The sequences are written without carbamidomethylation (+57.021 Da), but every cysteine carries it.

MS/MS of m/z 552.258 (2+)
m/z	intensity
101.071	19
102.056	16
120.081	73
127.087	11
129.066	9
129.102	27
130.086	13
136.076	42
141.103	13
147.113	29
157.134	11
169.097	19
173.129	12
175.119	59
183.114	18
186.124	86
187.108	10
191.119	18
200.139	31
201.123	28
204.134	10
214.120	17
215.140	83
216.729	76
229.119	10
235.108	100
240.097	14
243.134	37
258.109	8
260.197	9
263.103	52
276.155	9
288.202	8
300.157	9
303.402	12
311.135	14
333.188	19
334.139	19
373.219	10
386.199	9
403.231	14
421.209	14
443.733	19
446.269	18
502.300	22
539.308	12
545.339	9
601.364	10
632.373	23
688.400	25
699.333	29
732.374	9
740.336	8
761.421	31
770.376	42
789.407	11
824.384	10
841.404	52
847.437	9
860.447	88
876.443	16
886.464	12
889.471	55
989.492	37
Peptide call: DFAACNHLR (0.99)
Elemental formula: C46H70N16O14S
Calculated mass: 1102.4978 Da
Cleavages seen: 6 of 8
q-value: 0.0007
Protein match: Pancreatic triacylglycerol lipase (PNLIP, P16233)
Protein positions: 274-282
Species: Homo sapiens
Order taken from the database: D1-F2, N6-H7
Labelled peaks: 120.081 -> immonium F, 175.119 -> y1, 235.108 -> a2, 263.103 -> b2, 288.202 -> y2, 334.139 -> b3, 421.209 -> y7++, 539.308 -> y4, 699.333 -> y5, 770.376 -> y6, 824.384 -> y7-NH3, 841.404 -> y7

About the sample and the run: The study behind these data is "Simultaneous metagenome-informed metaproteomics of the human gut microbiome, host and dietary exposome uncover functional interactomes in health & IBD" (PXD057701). Organisms in this study: Homo sapiens and Mus musculus. Proteins were subjected to digestion with trypsin. How were the ions fragmented? By HCD.